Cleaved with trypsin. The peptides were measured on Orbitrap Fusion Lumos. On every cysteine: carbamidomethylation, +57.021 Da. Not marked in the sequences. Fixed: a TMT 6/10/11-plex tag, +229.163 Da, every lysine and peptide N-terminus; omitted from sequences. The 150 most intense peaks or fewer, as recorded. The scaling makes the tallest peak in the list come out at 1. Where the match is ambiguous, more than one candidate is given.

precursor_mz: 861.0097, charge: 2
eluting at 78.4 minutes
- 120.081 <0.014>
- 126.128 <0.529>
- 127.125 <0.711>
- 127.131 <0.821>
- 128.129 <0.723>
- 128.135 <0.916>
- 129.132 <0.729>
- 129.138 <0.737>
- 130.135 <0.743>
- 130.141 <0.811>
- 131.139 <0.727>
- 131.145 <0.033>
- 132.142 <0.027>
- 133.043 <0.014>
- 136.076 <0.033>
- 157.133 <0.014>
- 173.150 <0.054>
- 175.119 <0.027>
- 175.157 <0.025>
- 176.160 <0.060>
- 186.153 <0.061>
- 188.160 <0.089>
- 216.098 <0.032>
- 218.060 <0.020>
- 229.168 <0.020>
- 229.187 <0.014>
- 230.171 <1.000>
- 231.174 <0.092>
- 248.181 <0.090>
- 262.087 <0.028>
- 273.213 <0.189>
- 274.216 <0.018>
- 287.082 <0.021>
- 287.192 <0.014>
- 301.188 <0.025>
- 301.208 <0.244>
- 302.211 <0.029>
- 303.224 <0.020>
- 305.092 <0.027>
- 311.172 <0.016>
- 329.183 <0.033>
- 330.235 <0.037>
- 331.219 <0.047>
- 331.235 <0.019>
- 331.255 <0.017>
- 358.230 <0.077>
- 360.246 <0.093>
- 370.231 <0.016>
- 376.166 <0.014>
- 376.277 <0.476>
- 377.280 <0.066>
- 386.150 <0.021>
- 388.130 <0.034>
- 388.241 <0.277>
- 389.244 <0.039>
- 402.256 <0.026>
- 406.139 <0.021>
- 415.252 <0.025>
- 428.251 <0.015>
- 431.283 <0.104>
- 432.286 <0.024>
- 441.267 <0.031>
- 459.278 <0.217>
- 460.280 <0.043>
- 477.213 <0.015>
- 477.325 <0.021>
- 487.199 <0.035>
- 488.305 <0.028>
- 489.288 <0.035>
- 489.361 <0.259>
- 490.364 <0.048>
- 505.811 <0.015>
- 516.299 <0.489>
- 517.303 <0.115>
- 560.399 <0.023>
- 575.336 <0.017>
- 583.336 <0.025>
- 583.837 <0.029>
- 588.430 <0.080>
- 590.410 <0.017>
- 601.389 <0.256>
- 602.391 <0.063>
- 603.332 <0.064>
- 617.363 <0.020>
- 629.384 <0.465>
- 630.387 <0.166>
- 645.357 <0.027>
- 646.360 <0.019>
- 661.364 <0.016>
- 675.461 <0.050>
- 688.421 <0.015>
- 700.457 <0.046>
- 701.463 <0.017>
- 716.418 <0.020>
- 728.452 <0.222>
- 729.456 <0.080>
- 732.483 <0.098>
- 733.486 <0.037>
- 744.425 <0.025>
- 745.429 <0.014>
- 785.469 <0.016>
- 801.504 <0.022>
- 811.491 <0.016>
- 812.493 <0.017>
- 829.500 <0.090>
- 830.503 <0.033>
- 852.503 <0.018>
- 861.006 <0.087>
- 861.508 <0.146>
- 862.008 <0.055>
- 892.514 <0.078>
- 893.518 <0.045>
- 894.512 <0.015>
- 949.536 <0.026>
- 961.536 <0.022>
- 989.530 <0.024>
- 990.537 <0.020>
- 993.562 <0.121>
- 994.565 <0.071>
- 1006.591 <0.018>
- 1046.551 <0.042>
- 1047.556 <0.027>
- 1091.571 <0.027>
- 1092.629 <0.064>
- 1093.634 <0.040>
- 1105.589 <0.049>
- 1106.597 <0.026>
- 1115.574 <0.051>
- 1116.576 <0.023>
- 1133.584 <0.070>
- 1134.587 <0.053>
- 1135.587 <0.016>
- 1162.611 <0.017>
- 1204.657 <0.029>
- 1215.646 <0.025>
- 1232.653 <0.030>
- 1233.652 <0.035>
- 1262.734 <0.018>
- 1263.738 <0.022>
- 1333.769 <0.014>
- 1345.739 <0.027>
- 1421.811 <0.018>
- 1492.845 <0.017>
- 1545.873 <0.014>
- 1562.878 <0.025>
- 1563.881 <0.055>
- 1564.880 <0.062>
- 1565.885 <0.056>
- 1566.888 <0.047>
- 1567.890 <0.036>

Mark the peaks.
376.277 -> y1 +K, 489.361 -> y2 +L, 588.430 -> y3 +V, 675.461 -> y4 +S, 732.483 -> y5 +G, 892.514 -> y6 +C, 993.562 -> y7 +T, 1092.629 -> y8 +V, 1262.734 -> y10 +GL, 1333.769 -> y11 +A, 301.208 -> b1 +A, 388.241 -> b2 +S, 459.278 -> b3 +A, 516.299 -> b4 +G, 629.384 -> b5 +L, 728.452 -> b6 +V, 829.500 -> b7 +T, 989.530 -> b8 +C, 1046.551 -> b9 +G, 1133.584 -> b10 +S, 1232.653 -> b11 +V, 1345.739 -> b12 +L, 370.231 -> b2-H2O, 441.267 -> b3-H2O, 811.491 -> b7-H2O, 1115.574 -> b10-H2O, 273.213 -> a1, 360.246 -> a2, 431.283 -> a3, 488.305 -> a4, 601.389 -> a5, 700.457 -> a6, 801.504 -> a7, 961.536 -> a8, 1105.589 -> a10, 1204.657 -> a11, 861.006 -> precursor++, 216.098 -> SAG internal, 218.060 -> CG internal, 262.087 -> TC internal, 287.082 -> CGS-H2O internal, 305.092 -> CGS internal, 329.183 -> SAGL internal, 406.139 -> TCGS internal, 133.043 -> imm C(cam), 230.171 -> cleaved tag, 126.128 -> reporter ion, 127.125 -> reporter ion, 127.131 -> reporter ion, 128.129 -> reporter ion, 128.135 -> reporter ion, 129.132 -> reporter ion, 129.138 -> reporter ion, 130.135 -> reporter ion, 130.141 -> reporter ion, 131.139 -> reporter ion, 131.145 -> reporter ion, 132.142 -> reporter ion isotope, 231.174 -> cleaved tag isotope, 274.216 -> a1 isotope, 302.211 -> b1 isotope, 377.280 -> y1 isotope, 389.244 -> b2 isotope, 432.286 -> a3 isotope, 460.280 -> b3 isotope, 490.364 -> y2 isotope, 517.303 -> b4 isotope, 602.391 -> a5 isotope, 630.387 -> b5 isotope, 701.463 -> a6 isotope, 729.456 -> b6 isotope, 733.486 -> y5 isotope, 830.503 -> b7 isotope, 861.508 -> precursor++ isotope, 862.008 -> precursor++ 2nd isotope, 893.518 -> y6 isotope, 990.537 -> b8 isotope, 994.565 -> y7 isotope, 1047.556 -> b9 isotope, 1093.634 -> y8 isotope, 1106.597 -> a10 isotope, 1116.576 -> b10-H2O isotope, 1134.587 -> b10 isotope, 1135.587 -> b10 2nd isotope, 1233.652 -> b11 isotope, 1263.738 -> y10 isotope

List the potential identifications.
ASAGLVTCGSVLK (very strong, 99%)

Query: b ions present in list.
b1, b2, b3, b4, b5, b6, b7, b8, b9, b10, b11 and b12.